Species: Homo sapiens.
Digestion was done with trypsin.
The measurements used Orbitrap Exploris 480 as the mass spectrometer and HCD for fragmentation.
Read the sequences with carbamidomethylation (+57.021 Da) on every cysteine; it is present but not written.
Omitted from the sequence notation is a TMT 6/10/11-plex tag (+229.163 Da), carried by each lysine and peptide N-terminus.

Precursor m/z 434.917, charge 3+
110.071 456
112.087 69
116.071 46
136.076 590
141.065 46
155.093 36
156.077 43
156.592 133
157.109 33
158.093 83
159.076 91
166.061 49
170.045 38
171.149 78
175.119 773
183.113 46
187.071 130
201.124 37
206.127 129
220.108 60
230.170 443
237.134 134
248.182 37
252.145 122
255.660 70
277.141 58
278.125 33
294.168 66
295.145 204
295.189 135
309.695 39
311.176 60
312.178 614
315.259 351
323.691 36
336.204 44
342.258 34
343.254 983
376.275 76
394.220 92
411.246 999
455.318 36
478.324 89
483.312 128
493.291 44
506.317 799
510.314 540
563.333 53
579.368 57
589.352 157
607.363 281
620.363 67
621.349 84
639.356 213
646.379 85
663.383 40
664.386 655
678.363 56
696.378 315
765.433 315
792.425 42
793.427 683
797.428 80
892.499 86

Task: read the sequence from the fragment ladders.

The precursor is at m/z 434.917, its charge is 3+, and its neutral mass is 1301.729 Da.

y ladder, starting at 19.018 for water plus a proton, read from the C-terminus:
y1 175.119: +156.101 = R
y2 312.178: +137.059 = H
y3 411.246: +99.068 = V
y4 510.314: +99.068 = V
y5 639.356: +129.042 = E
y6 696.378: +57.022 = G
y7 797.428: +101.050 = T
Gap from the last y ion to MH+: 505.31 = tentatively L/I + Y, after taking off the terminal +229.16, order unknown

From the N-terminus, the b series, with one proton (1.007) as its origin:
b1 343.254: +342.247 = L/I with the terminal +229.16
b2 506.317: +163.063 = Y
b3 607.363: +101.046 = T
b4 664.386: +57.023 = G
b5 793.427: +129.041 = E
b6 892.499: +99.072 = V
What is left from the last b ion to MH+ less water: 392.23 = residues not identified by this step

Match: IYTGEVVHR, calculated mass 1301.729 Da. The masses do not tell L from I, so that choice is not read from the ladders.

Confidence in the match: 0.99
Identified fragments:
imm H: 110.071
imm R-NH3: 112.087
imm Y: 136.076
TG-H2O internal: 141.065
y2^2+: 156.592
y1-H2O: 157.109
y1-NH3: 158.093
TG internal: 159.076
y1: 175.119
GE internal: 187.071
y3^2+: 206.127
intact tag: 230.170
VH internal: 237.134
y4^2+: 255.660
y2-H2O: 294.168
y5-H2O^2+: 311.176
y2: 312.178
a1: 315.259
VVH internal: 336.204
b1: 343.254
y3-NH3: 394.220
y3: 411.246
a2: 478.324
y4-NH3: 493.291
b2: 506.317
y4: 510.314
a3: 579.368
b3-H2O: 589.352
b3: 607.363
y5-H2O: 621.349
y5: 639.356
b4-H2O: 646.379
b4: 664.386
y6-H2O: 678.363
y6: 696.378
a5: 765.433
b5: 793.427
y7: 797.428
b6: 892.499